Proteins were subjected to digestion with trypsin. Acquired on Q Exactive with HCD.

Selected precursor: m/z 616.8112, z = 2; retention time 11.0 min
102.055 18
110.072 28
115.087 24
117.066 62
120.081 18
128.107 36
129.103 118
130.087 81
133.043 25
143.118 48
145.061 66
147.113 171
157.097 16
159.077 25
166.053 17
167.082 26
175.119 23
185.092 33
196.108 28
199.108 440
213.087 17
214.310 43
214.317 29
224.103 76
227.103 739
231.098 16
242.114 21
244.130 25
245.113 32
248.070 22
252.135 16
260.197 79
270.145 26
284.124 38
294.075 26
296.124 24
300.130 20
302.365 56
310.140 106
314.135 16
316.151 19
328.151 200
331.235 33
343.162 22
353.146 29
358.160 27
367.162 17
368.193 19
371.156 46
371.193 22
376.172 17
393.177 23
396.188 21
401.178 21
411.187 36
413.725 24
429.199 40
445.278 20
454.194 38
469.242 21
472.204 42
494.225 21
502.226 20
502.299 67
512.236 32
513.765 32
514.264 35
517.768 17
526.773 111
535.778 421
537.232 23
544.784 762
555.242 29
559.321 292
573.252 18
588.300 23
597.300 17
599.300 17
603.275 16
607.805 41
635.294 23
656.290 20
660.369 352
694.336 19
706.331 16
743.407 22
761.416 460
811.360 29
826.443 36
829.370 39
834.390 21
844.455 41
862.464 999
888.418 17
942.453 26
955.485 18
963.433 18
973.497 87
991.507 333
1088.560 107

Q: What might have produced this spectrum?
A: GSPETTTGGNALK
Probability correct: 99%

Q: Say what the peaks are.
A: 102.06 [immonium E]; 117.07 [a_2]; 129.10 [y_1-H2O]; 130.09 [y_1-NH3]; 145.06 [b_2]; 147.11 [y_1]; 157.10 [int SP-CO]; 159.08 [int TG]; 167.08 [int SP-H2O]; 185.09 [int SP]; 199.11 [int PE-CO]; 213.09 [int ET-H2O]; 224.10 [b_3-H2O]; 227.10 [int PE]; 231.10 [int ET]; 242.11 [b_3]; 260.20 [y_2]; 296.12 [int SPE-H2O]; 300.13 [int GGNA]; 310.14 [int PET-H2O]; 314.14 [int SPE]; 328.15 [int PET]; 331.24 [y_3]; 343.16 [a_4]; 353.15 [b_4-H2O]; 371.16 [b_4]; 429.20 [int PETT]; 445.28 [y_4]; 454.19 [b_5-H2O]; 472.20 [b_5]; 502.30 [y_5]; 535.78 [y_11-H2O 2+]; 544.78 [y_11 2+]; 555.24 [b_6-H2O]; 559.32 [y_6]; 573.25 [b_6]; 588.30 [y_12 2+]; 607.81 [p-H2O 2+]; 656.29 [b_7-H2O]; 660.37 [y_7]; 743.41 [y_8-H2O]; 761.42 [y_8]; 844.46 [y_9-H2O]; 862.46 [y_9]; 973.50 [y_10-H2O]; 991.51 [y_10]; 1088.56 [y_11]

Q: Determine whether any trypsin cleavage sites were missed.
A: The peptide contains none.

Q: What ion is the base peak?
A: The peak at m/z 862.464 comes from y_9, that is, the last 9 residues (TTTGGNALK), charge 1+.